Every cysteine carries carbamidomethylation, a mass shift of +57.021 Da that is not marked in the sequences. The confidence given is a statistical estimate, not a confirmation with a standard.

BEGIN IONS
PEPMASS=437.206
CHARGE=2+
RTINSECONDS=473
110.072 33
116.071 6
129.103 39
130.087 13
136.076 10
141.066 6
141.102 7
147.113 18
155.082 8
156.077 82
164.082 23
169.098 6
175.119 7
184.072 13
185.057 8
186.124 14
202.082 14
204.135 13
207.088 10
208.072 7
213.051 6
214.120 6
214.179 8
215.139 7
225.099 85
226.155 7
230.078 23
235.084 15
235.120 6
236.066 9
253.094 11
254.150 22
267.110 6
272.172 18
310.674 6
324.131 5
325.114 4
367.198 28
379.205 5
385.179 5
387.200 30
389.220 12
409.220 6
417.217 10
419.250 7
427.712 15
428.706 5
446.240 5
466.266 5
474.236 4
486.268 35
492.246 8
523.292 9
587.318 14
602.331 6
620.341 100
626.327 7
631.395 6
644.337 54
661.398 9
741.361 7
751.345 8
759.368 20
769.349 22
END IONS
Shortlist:
1. NDGTVDRP: 0.99
Modified residues: none; Chemical formula: C34H56N12O15; Calculated mass: 872.3988 Da; Share of listed intensity explained: 23%; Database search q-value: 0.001; Protein match: Choline transporter-like protein (slc44a2, A0A8M2BD10); Location: 680-687; Protein's organism: Danio rerio; Measured neutral mass: 872.397 Da; Order not shown by the fragments: none
Annotated peaks:
* 116.071 = y1 +P
* 272.172 = y2 +R
* 387.200 = y3 +D
* 486.268 = y4 +V
* 587.318 = y5 +T
* 644.337 = y6 +G
* 759.368 = y7 +D
* 230.078 = b2 +ND
* 626.327 = y6-H2O
* 741.361 = y7-H2O
* 213.051 = b2-NH3
* 202.082 = a2

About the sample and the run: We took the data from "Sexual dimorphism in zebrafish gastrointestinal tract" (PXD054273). Sample species: Danio rerio. The sample: material: gastrointestinal tract. Cleavage enzyme: trypsin. The instrument in this experiment was Q Exactive HF; ions were fragmented by HCD.